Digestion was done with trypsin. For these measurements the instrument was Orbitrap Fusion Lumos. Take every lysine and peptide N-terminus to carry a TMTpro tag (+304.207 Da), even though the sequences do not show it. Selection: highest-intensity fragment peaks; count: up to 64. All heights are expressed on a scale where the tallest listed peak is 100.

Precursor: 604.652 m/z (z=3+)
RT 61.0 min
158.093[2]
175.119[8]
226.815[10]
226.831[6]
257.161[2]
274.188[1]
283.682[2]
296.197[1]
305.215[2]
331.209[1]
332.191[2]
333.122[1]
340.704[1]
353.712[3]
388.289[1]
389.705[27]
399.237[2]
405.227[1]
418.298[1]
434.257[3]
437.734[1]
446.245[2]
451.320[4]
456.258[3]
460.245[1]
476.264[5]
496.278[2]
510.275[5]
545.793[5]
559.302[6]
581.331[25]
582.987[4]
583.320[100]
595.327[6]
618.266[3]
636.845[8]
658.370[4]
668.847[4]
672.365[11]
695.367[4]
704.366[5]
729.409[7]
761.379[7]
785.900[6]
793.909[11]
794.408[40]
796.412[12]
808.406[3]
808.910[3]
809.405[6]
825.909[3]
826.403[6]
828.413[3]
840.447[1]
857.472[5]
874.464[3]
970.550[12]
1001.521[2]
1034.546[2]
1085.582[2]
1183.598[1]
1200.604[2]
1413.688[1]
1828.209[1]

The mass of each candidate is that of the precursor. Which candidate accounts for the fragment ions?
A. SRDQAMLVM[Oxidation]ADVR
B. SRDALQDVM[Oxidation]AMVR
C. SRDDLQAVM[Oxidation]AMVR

C, namely SRDDLQAVM[Oxidation]AMVR.

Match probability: 0.99
Peak annotations:
y1-NH3 158.093
y1 175.119
y2-NH3 257.161
y2 274.188
whole tag 305.215
b3++ 332.191
b4++ 389.705
y3 405.227
b5-NH3++ 437.734
b5++ 446.245
y4 476.264
b6++ 510.275
b7++ 545.793
y5-CH4SO 559.302
precursor-CH4SO+++ 583.320
b8++ 595.327
y6-CH4SO 658.370
b9++ 668.847
b10-H2O++ 695.367
b10++ 704.366
y7-CH4SO 729.409
b4-NH3 761.379
b5-NH3 874.464
y9-CH4SO 970.550
b6-H2O 1001.521
y9 1034.546
y10-CH4SO 1085.582
y11-CH4SO 1200.604